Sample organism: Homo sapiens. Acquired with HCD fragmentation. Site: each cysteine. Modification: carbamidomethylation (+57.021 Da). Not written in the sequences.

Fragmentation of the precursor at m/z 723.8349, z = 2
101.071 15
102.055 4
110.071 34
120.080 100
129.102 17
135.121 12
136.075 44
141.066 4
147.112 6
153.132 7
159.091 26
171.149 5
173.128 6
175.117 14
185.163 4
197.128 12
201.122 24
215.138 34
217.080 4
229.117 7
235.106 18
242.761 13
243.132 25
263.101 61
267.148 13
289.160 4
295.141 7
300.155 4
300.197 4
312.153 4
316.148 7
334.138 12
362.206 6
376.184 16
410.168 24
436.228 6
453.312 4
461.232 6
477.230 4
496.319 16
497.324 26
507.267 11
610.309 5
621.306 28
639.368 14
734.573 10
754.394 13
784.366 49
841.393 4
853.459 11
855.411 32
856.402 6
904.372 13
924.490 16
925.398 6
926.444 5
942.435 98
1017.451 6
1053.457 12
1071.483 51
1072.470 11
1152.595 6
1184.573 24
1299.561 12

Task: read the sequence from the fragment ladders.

A neutral mass of 1445.655 Da follows from the precursor at m/z 723.8349 with charge 2+.

We read the y series from the C-terminus, starting from water plus a proton (19.018):
y1 175.117: +156.099 = R
y2 289.160: +114.043 = N
y3 436.228: +147.068 = F
y4 507.267: +71.039 = A
y5 621.306: +114.039 = N
y6 784.366: +163.060 = Y
y7 855.411: +71.045 = A
y8 942.435: +87.024 = S
y9 1071.483: +129.048 = E
y10 1184.573: +113.090 = L/I
Beyond the last y ion, up to the whole peptide (MH+): 262.09 = a gap that could be D + F, or M + M

b series read N-terminus first; origin at a proton (1.007):
b2 263.101: +262.094 = a gap that could be D + F, or M + M
b3 376.184: +113.083 = L/I

What the steps support is <gap 262.094>LESAYNAFNR; they leave the rest open. L stands for leucine or isoleucine, which have the same mass.

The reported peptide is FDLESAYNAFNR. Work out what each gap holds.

262.094 = FD (calculated 262.095)
Its calculated mass is 1445.658 Da, and the precursor gives 1445.655.

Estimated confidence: 0.99
Assigned peaks: 120.080: imm. F, 942.435: y8, 263.101: b2, 1071.483: y9, 784.366: y6, 136.075: imm. Y, 215.138: LE-CO internal, 855.411: y7, 621.306: y5, 243.132: LE internal, 201.122: DL-CO internal, 1184.573: y10, 235.106: a2, 376.184: b3, 175.117: y1, 1053.457: y9-H2O, 507.267: y4, 229.117: DL internal, 925.398: y8-NH3, 436.228: y3, 102.055: imm. E, 289.160: y2, 217.080: ES internal